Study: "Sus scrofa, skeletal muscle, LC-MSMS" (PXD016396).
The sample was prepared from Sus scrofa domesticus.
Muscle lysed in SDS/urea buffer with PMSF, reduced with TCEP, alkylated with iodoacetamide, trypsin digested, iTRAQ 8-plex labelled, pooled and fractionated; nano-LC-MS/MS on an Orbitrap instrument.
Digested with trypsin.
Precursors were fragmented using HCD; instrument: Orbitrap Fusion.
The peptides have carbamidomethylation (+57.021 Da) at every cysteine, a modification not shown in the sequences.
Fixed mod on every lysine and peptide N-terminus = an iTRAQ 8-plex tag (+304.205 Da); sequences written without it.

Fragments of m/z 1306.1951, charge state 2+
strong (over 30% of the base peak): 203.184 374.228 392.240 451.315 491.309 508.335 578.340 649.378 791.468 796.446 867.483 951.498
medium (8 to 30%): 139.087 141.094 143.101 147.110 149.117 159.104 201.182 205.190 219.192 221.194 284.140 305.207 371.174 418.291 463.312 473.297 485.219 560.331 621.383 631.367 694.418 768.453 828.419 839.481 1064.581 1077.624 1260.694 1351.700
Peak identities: 451.32 = y1, 508.34 = y2, 694.42 = y3, 791.47 = y4, 951.50 = y5, 1064.58 = y6, 1260.69 = y8, 392.24 = b1, 491.31 = b2, 578.34 = b3, 649.38 = b4, 796.45 = b5, 867.48 = b6, 1077.62 = b8, 1351.70 = b10, 473.30 = b2-H2O, 560.33 = b3-H2O, 631.37 = b4-H2O, 463.31 = a2, 621.38 = a4, 768.45 = a5, 284.14 = internal PW, 371.17 = internal PIC, 485.22 = internal PICN
Call: SVSAFAPICNPVLCPWGK
Conf.: 0.99
Other candidates: none
Calculated mass: 2610.3912 Da; Bond coverage: 14 of 17; Measured neutral mass: 2610.376 Da; Stretches of unproven order: P7-I8, C9-N10, P11-V12